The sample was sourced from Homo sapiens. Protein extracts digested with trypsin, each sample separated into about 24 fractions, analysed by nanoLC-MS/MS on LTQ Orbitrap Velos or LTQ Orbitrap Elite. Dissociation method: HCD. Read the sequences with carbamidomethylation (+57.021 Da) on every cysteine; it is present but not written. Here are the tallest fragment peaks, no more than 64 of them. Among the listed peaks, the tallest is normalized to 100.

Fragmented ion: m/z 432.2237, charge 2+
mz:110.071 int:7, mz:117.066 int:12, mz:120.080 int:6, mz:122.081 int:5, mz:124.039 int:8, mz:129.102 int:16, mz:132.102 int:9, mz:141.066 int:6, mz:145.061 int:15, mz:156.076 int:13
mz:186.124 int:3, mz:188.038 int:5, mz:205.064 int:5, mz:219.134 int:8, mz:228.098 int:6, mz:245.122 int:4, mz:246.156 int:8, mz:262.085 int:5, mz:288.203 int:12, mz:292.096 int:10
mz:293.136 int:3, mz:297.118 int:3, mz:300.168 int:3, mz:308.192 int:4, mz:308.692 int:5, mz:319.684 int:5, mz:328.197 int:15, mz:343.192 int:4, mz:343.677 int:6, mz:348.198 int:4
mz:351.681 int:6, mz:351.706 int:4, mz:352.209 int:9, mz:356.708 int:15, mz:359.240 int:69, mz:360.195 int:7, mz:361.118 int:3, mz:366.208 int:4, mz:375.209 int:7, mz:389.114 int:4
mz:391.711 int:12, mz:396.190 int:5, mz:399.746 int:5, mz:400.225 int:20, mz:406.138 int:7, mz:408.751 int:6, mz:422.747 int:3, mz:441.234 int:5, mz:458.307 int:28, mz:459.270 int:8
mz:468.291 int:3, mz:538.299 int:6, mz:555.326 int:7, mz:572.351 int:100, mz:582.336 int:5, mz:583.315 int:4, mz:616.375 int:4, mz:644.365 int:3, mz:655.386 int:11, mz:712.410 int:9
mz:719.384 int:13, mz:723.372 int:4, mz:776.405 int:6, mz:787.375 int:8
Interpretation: SGM(ox)NVARL
Confidence in the match: 99%
Mods: oxidation on M3 | Elemental formula: C34H62N12O12S | Precursor error: -0.3 ppm | Explained intensity: 60% | Bond coverage: 7 of 7 | Species: Homo sapiens | Measured neutral mass: 862.433 Da | Residues whose order the peaks leave open: none
Assignments: 132.102: y1, 288.203: y2, 359.240: y3, 458.307: y4, 572.351: y5, 719.384: y6, 360.195: y6^2, 776.405: y7, 145.061: b2, 292.096: b3, 406.138: b4, 555.326: y5-NH3, 655.386: y6-CH4SO, 328.197: y6-CH4SO^2, 351.681: y6-NH3^2, 712.410: y7-CH4SO, 228.098: b3-CH4SO, 389.114: b4-NH3, 117.066: a2, 400.225: parent-CH4SO^2, 205.064: int. GM(ox), 262.085: int. M(ox)N